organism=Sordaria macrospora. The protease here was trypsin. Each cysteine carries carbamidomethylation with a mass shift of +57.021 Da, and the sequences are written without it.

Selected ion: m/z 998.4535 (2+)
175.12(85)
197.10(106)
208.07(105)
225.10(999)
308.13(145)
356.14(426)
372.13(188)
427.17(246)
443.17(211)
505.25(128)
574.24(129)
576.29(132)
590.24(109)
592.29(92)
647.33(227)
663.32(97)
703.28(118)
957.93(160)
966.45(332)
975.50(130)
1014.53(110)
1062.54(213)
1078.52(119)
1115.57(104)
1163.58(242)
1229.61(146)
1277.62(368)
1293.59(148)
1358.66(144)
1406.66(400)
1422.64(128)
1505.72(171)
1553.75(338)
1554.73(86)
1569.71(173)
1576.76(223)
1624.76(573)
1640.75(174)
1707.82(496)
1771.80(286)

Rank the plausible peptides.
#1 SHM(ox)AFENTSTNIAAAQMR 99%

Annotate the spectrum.
y1+ = 175.12, a2+ = 197.10, b2+ = 225.10, b3-CH4SO+ = 308.13, int. HM(ox)A = 356.14, b3+ = 372.13, b4+ = 443.17, y4+ = 505.25, y5+ = 576.29, b5+ = 590.24, y6+ = 647.33, p-CH4SO++ = 966.45, y9+ = 975.50, y10+ = 1062.54, y11+ = 1163.58, y12+ = 1277.62, y13+ = 1406.66, y14+ = 1553.75, y15+ = 1624.76, y16-CH4SO+ = 1707.82, y16+ = 1771.80

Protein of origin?
UTP--glucose-1-phosphate uridylyltransferase (SMACR_04810, A0A8S8ZWD4), residues 33 to 50.

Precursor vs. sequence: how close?
Expected m/z 998.4542; deviation -0.7 ppm.